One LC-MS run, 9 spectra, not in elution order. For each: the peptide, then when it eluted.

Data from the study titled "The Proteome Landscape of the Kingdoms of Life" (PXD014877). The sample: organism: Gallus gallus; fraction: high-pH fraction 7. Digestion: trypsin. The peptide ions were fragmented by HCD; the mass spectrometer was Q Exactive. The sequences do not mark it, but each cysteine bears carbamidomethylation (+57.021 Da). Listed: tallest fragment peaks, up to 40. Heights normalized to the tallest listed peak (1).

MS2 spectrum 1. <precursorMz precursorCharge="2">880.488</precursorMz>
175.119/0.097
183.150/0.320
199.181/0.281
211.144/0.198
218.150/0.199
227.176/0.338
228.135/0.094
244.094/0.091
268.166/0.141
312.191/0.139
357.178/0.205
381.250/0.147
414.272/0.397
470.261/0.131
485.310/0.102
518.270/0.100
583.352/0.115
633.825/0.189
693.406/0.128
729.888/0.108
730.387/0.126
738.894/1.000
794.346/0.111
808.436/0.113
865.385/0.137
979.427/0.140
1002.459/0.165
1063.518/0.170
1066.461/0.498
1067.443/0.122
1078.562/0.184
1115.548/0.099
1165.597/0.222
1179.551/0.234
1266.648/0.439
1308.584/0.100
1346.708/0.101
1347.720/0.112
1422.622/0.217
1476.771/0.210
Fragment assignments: 218.150 is y2+; 414.272 is y4+; 485.310 is y5+; 693.406 is y7+; 808.436 is y8+; 1078.562 is y11+; 1165.597 is y12+; 1266.648 is y13+; 633.825 is y13++; 1476.771 is y15+; 738.894 is y15++; 381.250 is b4+; 1346.708 is b14+; 729.888 is y15-H2O++; 730.387 is y15-NH3++; 183.150 is LP-CO internal; 211.144 is LP internal; 268.166 is GLP internal; 312.191 is PIT internal; 1347.720 is b14+ isotope
Likeliest peptide: LGLPITSGNVDHAAPVAK
Probability: 0.99
Retention time: 110.6 min

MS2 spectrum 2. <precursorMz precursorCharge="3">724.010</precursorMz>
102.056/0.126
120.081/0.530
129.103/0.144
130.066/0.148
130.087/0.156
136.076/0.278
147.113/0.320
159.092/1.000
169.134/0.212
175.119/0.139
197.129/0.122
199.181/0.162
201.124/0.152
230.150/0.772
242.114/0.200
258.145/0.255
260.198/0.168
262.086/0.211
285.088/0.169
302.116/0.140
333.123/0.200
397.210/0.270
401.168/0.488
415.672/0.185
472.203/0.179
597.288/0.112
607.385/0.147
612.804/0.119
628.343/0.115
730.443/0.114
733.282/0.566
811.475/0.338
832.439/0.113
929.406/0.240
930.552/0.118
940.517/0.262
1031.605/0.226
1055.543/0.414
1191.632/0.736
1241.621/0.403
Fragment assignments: 147.113 is y1+; 260.198 is y2+; 607.385 is y5+; 811.475 is y7+; 940.517 is y8+; 1055.543 is y9+; 1241.621 is y10+; 262.086 is b2+; 333.123 is b3+; 733.282 is b7+; 929.406 is b9+; 129.103 is y1-H2O+; 130.087 is y1-NH3+; 612.804 is y10-NH3++; 169.134 is PV-CO internal; 197.129 is PV internal; 302.116 is WD internal; 401.168 is PSTD internal; 597.288 is PSTDPV internal; 102.056 is imm E; 120.081 is imm F; 159.092 is imm W
Likeliest peptide: TCAPSTDPVWDEGFSFLIK
Probability: 0.99
Retention time: 174.7 min

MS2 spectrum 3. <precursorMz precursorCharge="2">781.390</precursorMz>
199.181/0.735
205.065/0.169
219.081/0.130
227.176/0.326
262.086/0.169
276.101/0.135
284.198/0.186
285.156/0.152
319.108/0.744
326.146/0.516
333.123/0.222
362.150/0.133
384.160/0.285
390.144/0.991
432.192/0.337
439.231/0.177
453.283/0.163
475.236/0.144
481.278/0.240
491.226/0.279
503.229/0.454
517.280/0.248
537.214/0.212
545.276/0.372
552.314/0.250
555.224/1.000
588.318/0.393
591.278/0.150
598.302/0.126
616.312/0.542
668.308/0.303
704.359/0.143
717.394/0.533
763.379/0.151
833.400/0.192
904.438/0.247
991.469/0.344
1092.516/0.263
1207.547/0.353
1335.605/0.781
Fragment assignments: 591.278 is y5+; 704.359 is y6+; 833.400 is y7+; 904.438 is y8+; 991.469 is y9+; 1092.516 is y10+; 1207.547 is y11+; 1335.605 is y13+; 668.308 is y13++; 227.176 is b2+; 284.198 is b3+; 199.181 is a2+
Likeliest peptide: ILGADTSAELEETGR
Probability: 0.99
Retention time: 91.6 min

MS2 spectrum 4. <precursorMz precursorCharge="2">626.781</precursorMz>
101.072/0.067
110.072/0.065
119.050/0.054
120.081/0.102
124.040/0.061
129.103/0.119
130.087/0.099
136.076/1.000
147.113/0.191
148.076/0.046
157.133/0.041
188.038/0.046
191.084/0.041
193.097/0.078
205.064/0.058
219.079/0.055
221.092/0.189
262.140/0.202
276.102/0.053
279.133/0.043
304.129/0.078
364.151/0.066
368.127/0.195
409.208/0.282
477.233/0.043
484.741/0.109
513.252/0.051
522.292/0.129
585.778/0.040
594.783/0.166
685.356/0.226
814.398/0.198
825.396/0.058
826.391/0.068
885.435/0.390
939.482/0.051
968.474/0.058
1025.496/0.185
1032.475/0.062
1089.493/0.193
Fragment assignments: 147.113 is y1+; 262.140 is y2+; 409.208 is y3+; 522.292 is y4+; 685.356 is y5+; 814.398 is y6+; 885.435 is y7+; 1032.475 is y8+; 1089.493 is y9+; 221.092 is b2+; 368.127 is b3+; 129.103 is y1-H2O+; 130.087 is y1-NH3+; 968.474 is y8-CH4SO+; 1025.496 is y9-CH4SO+; 304.129 is b3-CH4SO+; 193.097 is a2+; 594.783 is parent-CH4SO++; 191.084 is M[Oxidation]A-CO internal; 205.064 is GM[Oxidation] internal; 219.079 is M[Oxidation]A internal; 276.102 is GM[Oxidation]A internal; 364.151 is AEY internal; 477.233 is AEYL internal; 120.081 is imm F; 136.076 is imm Y
Likeliest peptide: YGM[Oxidation]AEYLFDK
Probability: 0.99
Retention time: 96.4 min

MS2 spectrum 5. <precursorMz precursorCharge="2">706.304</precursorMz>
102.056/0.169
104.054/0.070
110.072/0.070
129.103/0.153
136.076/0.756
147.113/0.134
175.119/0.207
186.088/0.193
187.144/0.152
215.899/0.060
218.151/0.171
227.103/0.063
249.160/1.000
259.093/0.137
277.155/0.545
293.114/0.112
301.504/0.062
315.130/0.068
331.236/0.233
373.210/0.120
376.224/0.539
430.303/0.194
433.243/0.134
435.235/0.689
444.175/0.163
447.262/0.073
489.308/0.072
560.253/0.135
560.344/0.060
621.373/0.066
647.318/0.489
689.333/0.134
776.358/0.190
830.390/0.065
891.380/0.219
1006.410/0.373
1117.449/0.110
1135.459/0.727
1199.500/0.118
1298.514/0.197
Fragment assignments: 175.119 is y1+; 435.235 is y3+; 647.318 is y5+; 776.358 is y6+; 891.380 is y7+; 1006.410 is y8+; 1135.459 is y9+; 1298.514 is y10+; 277.155 is b2+; 1117.449 is y9-H2O+; 249.160 is a2+; 227.103 is EP internal; 293.114 is YE internal; 102.056 is imm E; 136.076 is imm Y
Likeliest peptide: LYEDDEPDPYR
Probability: 0.99
Retention time: 66.7 min

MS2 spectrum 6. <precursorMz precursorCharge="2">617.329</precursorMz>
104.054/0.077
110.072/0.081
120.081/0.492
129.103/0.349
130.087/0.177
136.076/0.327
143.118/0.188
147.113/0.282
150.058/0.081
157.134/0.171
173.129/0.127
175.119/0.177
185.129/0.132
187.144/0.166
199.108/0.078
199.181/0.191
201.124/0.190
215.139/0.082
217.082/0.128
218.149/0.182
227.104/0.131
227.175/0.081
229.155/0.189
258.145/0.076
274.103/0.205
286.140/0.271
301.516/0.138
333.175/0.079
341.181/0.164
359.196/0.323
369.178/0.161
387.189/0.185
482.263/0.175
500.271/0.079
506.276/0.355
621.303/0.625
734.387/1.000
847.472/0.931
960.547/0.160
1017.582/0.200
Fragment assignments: 175.119 is y1+; 506.276 is y4+; 621.303 is y5+; 734.387 is y6+; 847.472 is y7+; 960.547 is y8+; 1017.582 is y9+; 217.082 is b2+; 274.103 is b3+; 387.189 is b4+; 500.271 is b5+; 369.178 is b4-H2O+; 482.263 is b5-H2O+; 359.196 is a4+; 173.129 is IS-CO internal; 199.181 is LL-CO internal; 201.124 is IS internal; 227.175 is LL internal; 286.140 is DGL internal; 104.054 is imm M
Likeliest peptide: TDGLLIDMISR
Probability: 0.99
Retention time: 168.7 min

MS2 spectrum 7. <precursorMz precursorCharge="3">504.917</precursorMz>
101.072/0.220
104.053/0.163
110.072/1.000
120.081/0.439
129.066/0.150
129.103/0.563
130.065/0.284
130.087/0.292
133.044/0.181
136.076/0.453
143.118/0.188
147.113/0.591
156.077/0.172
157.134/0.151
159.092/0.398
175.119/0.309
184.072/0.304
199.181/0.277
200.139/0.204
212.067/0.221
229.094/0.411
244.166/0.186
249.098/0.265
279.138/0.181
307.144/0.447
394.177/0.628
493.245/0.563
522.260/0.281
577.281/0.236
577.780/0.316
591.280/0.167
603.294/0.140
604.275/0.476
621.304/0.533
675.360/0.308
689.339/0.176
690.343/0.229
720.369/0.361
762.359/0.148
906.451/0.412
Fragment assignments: 147.113 is y1+; 307.144 is y2+; 394.177 is y3+; 493.245 is y4+; 621.304 is y5+; 720.369 is y6+; 906.451 is y7+; 522.260 is y8++; 229.094 is b2+; 129.103 is y1-H2O+; 130.087 is y1-NH3+; 603.294 is y5-H2O+; 604.275 is y5-NH3+; 577.281 is y9-H2O++; 577.780 is y9-NH3++; 212.067 is b2-NH3+; 101.072 is imm Q; 110.072 is imm H; 133.044 is imm C(cam); 159.092 is imm W
Likeliest peptide: NNIQHWVQVSCK
Probability: 0.99
Retention time: 79.3 min

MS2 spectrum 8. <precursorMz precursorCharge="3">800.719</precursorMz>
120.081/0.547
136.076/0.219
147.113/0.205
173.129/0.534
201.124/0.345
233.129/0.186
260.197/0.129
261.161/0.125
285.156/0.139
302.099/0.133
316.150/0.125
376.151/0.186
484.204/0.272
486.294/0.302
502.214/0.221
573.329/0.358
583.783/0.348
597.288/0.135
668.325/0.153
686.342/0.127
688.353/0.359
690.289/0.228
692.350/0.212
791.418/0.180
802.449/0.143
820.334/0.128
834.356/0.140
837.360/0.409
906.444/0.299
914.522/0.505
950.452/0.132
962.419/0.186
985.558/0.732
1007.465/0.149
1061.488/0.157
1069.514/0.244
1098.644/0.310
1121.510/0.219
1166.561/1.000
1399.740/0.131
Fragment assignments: 147.113 is y1+; 260.197 is y2+; 692.350 is y6+; 791.418 is y7+; 906.444 is y8+; 1069.514 is y9+; 1166.561 is y10+; 583.783 is y10++; 690.289 is b6+; 837.360 is b7+; 950.452 is b8+; 1007.465 is b9+; 1121.510 is b10+; 261.161 is FL internal; 285.156 is LGN internal; 376.151 is PYD internal; 120.081 is imm F; 136.076 is imm Y
Likeliest peptide: CPPYTAFLGNLPYDVTEDSIK
Probability: 0.99
Probably mixed in: SLDDALALLDSPELK [z=2] - 201.124 is b2+; 316.150 is b3+; 486.294 is y4+; 502.214 is b5+; 573.329 is y5+; 688.353 is y6+; 914.522 is y8+; 985.558 is y9+; 1098.644 is y10+; 1399.740 is y13+
Retention time: 174.2 min

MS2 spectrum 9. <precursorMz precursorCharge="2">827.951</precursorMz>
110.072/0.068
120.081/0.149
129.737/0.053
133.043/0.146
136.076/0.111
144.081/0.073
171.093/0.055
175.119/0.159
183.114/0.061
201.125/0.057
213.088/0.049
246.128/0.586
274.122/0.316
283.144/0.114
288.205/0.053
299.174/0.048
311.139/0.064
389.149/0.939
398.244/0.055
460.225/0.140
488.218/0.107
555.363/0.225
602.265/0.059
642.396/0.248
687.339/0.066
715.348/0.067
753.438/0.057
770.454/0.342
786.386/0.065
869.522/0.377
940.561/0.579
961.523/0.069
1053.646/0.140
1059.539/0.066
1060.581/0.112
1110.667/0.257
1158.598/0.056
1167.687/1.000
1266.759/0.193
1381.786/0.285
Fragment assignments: 175.119 is y1+; 288.205 is y2+; 555.363 is y5+; 642.396 is y6+; 770.454 is y7+; 869.522 is y8+; 940.561 is y9+; 1053.646 is y10+; 1110.667 is y11+; 1167.687 is y12+; 1266.759 is y13+; 1381.786 is y14+; 274.122 is b2+; 389.149 is b3+; 488.218 is b4+; 602.265 is b6+; 715.348 is b7+; 786.386 is b8+; 133.043 is a1+; 246.128 is a2+; 460.225 is a4+; 299.174 is AVQ internal
Likeliest peptide: CLDVGGLAVQSPGLLR
Probability: 0.99
Retention time: 157.1 min